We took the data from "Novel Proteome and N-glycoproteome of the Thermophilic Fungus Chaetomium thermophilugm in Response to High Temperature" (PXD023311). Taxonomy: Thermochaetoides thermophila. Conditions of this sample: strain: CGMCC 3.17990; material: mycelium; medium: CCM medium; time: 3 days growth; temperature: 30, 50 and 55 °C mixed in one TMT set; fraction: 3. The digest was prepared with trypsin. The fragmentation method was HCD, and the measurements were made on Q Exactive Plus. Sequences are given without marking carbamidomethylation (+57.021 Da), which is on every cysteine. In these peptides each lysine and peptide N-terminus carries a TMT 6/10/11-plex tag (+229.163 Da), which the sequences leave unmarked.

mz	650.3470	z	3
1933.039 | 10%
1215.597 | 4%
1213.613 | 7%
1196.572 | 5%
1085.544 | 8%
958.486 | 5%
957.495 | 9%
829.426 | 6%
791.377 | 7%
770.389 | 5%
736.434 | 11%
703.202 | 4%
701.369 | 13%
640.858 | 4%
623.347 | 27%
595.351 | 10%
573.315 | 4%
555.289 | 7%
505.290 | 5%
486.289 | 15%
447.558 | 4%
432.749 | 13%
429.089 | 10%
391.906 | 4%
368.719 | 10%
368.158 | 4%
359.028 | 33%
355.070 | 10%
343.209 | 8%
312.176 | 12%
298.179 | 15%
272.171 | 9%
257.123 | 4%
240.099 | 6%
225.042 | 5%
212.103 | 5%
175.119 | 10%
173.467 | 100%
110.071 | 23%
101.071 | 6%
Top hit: QQHIQQQQQQAQAR [confident]
Mods: only the fixed ones; Chemical formula: C77[13C]4H134N29[15N]O26; Monoisotopic mass: 1948.0190 Da; Backbone bonds with an ion: 9 of 13; Protein match: Putative specific RNA polymerase II transcription factor (CTHT_0041170, G0SA66); Position in protein: 524-537; Order not shown by the fragments: Q1-Q2, Q10-A13
Ions assigned: 101.071 -> imm. Q, 110.071 -> imm. H, 175.119 -> y1, 312.176 -> b3(2+), 368.719 -> b4(2+), 432.749 -> b5(2+), 486.289 -> b2, 573.315 -> y5, 595.351 -> a3, 623.347 -> b3, 701.369 -> y6, 736.434 -> b4, 829.426 -> y7, 957.495 -> y8, 1085.544 -> y9, 1196.572 -> y10-17, 1213.613 -> y10